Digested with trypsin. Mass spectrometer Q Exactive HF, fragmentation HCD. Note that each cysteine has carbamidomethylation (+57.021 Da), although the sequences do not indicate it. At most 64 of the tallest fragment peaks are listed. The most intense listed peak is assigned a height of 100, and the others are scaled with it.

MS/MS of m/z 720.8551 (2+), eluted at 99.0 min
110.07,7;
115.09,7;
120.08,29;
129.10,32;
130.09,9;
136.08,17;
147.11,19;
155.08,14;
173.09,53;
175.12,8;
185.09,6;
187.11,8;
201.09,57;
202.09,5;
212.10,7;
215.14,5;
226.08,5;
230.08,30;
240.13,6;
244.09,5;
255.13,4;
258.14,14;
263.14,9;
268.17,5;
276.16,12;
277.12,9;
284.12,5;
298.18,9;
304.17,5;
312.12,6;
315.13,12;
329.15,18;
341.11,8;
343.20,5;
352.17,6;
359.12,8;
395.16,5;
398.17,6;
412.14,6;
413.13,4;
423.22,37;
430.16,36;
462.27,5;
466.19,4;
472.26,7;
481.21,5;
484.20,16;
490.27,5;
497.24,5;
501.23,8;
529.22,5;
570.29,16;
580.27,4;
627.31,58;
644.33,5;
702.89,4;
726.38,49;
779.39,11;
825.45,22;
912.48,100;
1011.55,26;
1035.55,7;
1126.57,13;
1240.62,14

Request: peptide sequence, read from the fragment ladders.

The 2+ precursor ion, m/z 720.8551, has neutral mass 1439.696 Da.

y fragments, read from the C-terminus, starting with one water and one proton (19.018):
y1 147.11: +128.09 = K
y2 276.16: +129.05 = E
y3 423.22: +147.06 = F
y4 570.29: +147.07 = F
y5 627.31: +57.02 = G
y6 726.38: +99.07 = V
y7 825.45: +99.07 = V
y8 912.48: +87.03 = S
y9 1011.55: +99.07 = V
y10 1126.57: +115.02 = D
y11 1240.62: +114.05 = N
Taking the last y ion from MH+ leaves 200.08 = maybe A + E; order not shown

Series: b; read from: N-terminus; start: a proton (1.007):
b2 201.09: +200.08 = maybe A + E; order not shown
b3 315.13: +114.04 = N
b4 430.16: +115.03 = D
b5 529.22: +99.06 = V

Together the steps give [200.08 Da]NDVSVVGFFEK, with each open stretch written as its mass.

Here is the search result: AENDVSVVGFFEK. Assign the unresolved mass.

Gap 200.08 -> AE (200.080)
Peptide mass: 1439.693 Da (calculated).

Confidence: 0.99
Ions assigned: 912.48 (y8) | 627.31 (y5) | 201.09 (b2) | 173.09 (a2) | 726.38 (y6) | 423.22 (y3) | 430.16 (b4) | 129.10 (y1-H2O) | 230.08 (internal-ND) | 120.08 (immonium F) | 1011.55 (y9) | 825.45 (y7) | 147.11 (y1) | 329.15 (internal-NDV) | 570.29 (y4) | 1240.62 (y11) | 258.14 (y2-H2O) | 1126.57 (y10) | 315.13 (b3) | 276.16 (y2) | 277.12 (internal-FE) | 130.09 (y1-NH3) | 341.11 (internal-END-H2O) | 501.23 (a5) | 187.11 (internal-VS) | 359.12 (internal-END) | 352.17 (internal-GFF) | 529.22 (b5) | 244.09 (internal-EN) | 304.17 (internal-VGF) | 481.21 (internal-GFFE) | 226.08 (internal-EN-H2O) | 343.20 (internal-SVVG) | 413.13 (b4-NH3)